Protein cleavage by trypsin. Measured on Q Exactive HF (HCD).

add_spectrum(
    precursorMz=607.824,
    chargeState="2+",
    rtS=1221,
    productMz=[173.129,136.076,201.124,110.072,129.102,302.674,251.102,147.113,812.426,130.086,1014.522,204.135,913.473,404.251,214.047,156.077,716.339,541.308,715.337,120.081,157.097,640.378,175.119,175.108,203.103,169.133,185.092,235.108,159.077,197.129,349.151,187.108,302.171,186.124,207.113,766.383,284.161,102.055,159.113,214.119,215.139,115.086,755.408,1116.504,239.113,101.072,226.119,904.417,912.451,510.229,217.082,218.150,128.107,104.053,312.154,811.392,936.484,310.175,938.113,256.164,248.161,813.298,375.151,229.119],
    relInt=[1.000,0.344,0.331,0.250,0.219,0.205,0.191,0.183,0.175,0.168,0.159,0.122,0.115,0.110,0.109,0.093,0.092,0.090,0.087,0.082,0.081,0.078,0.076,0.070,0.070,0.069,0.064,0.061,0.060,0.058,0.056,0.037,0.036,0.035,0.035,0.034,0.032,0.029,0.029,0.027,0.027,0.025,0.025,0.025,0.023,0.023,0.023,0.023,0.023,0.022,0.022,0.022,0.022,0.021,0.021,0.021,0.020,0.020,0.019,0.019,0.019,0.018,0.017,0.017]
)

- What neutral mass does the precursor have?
  1213.633 Da, found by subtracting 1.00728 from the m/z and multiplying the difference by 2.

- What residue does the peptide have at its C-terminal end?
  Lysine, written K.

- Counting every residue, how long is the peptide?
  The peptide has 12 residues.

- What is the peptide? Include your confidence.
  SLTTGDVHSLGK
Probability: 0.99

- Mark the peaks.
  147.113 y1 | 204.135 y2 | 404.251 y4 | 541.308 y5 | 640.378 y6 | 755.408 y7 | 812.426 y8 | 913.473 y9 | 1014.522 y10 | 201.124 b2 | 302.171 b3 | 811.392 b8 | 129.102 y1-H2O | 130.086 y1-NH3 | 186.124 y2-H2O | 187.108 y2-NH3 | 284.161 b3-H2O | 173.129 a2 | 159.077 TG internal | 175.108 TT-CO internal | 185.092 TT-H2O internal | 197.129 LT-H2O internal | 203.103 TT internal | 215.139 LT internal | 375.151 TTGD internal | 110.072 imm. H